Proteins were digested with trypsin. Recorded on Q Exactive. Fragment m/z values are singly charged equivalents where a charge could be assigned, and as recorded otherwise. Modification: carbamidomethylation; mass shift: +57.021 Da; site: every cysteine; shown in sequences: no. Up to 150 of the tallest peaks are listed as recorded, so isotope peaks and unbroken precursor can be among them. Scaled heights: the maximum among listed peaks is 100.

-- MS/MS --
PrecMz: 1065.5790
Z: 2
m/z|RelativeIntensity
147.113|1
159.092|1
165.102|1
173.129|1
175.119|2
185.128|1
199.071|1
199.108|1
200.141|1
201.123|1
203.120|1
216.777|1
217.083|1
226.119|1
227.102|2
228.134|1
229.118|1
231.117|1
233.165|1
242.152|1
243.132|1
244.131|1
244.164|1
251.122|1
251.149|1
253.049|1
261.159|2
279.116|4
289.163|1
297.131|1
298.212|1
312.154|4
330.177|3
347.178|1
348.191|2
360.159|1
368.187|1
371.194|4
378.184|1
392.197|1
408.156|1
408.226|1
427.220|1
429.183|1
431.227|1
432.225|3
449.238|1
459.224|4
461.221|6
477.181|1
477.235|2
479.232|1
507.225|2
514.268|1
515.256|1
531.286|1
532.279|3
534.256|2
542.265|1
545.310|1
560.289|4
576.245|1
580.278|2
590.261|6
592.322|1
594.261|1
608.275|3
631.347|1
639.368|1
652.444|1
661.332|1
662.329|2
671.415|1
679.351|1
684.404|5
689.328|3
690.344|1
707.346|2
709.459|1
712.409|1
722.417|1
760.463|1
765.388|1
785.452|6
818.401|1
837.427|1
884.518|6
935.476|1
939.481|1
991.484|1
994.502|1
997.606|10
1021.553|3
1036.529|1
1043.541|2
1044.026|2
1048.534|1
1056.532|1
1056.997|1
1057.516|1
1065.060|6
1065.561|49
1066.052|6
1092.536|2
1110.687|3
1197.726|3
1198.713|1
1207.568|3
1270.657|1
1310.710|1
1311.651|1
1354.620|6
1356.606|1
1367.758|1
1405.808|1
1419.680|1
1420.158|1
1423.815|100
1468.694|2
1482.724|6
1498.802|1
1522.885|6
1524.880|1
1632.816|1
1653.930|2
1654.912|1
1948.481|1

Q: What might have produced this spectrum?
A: ESIFMVPESIIVTPAIVER (0.99)

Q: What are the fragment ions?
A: 173.129 int SI-CO; 175.119 y1; 185.128 int AI; 199.071 b2-H2O; 199.108 int TP; 201.123 int SI; 203.120 int MV-CO; 217.083 b2; 227.102 int PE; 229.118 int VE; 231.117 int MV; 233.165 int IF-CO; 251.122 int FM-CO; 261.159 int IF; 279.116 int FM; 312.154 b3-H2O; 348.191 int SIF; 378.184 int FMV; 427.220 int PESI; 449.238 a4; 459.224 b4-H2O; 477.235 b4; 479.232 int SIFM; 580.278 a5; 590.261 b5-H2O; 608.275 b5; 639.368 int PESIIV; 679.351 a6; 684.404 y6; 689.328 b6-H2O; 707.346 b6; 712.409 y13++; 785.452 y7; 884.518 y8; 997.606 y9; 1110.687 y10; 1197.726 y11; 1405.808 y13-H2O; 1423.815 y13; 1522.885 y14; 1653.930 y15

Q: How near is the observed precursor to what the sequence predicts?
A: The error is -0.4 ppm relative to the theoretical m/z of 1065.5794.

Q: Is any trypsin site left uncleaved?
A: None.

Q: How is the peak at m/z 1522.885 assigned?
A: m/z 1522.885, ion y14, the last 14 residues (VPESIIVTPAIVER), charge 1+.

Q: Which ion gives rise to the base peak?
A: At m/z 1423.815 the ion is y13, which denotes the last 13 residues (PESIIVTPAIVER), charge 1+.